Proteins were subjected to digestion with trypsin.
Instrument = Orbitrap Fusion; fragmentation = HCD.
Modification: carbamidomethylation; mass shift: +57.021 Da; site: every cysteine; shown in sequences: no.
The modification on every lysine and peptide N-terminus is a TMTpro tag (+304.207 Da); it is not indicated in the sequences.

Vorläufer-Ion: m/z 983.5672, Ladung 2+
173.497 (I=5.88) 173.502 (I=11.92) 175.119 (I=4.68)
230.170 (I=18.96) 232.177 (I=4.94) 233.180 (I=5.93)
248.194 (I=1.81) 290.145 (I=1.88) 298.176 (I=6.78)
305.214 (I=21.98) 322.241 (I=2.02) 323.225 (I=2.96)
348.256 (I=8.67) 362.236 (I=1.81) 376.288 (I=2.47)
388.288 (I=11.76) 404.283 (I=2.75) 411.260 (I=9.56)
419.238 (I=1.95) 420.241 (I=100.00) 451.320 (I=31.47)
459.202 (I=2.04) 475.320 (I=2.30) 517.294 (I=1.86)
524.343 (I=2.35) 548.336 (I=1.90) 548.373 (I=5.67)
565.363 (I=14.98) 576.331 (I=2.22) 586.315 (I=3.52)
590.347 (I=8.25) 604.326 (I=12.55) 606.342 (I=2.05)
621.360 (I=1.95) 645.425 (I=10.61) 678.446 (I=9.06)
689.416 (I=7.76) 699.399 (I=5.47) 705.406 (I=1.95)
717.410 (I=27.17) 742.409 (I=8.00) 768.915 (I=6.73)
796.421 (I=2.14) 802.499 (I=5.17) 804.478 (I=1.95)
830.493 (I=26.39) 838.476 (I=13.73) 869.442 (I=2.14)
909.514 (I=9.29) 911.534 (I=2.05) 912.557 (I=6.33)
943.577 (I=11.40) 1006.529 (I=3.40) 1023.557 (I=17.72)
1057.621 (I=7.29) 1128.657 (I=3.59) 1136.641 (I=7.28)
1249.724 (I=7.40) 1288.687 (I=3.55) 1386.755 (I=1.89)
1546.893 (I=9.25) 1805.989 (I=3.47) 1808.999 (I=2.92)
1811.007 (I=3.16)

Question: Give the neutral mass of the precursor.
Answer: The expression (m/z − 1.00728) × 2 evaluates to 1965.120 Da.

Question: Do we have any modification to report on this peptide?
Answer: No reportable modification.

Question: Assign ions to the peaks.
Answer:
y1: 451.320
y2: 565.363
y3: 678.446
y4: 838.476
y5: 909.514
y6: 1023.557
y7: 1136.641
y8: 1249.724
y11: 1546.893
b1: 420.241
b2: 517.294
b3: 604.326
b4: 717.410
b5: 830.493
b6: 943.577
b7: 1057.621
b8: 1128.657
b9: 1288.687
y2-NH3: 548.336
y6-NH3: 1006.529
b3-H2O: 586.315
b4-H2O: 699.399
a3: 576.331
a4: 689.416
a5: 802.499
int(PSL): 298.176
int(PSLL): 411.260
int(INAC): 459.202
int(PSLLI): 524.343
cleaved tag: 305.214

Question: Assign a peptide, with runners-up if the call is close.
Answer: DPSLLINACLNK
Confidence in the match: 99%
Competing matches: none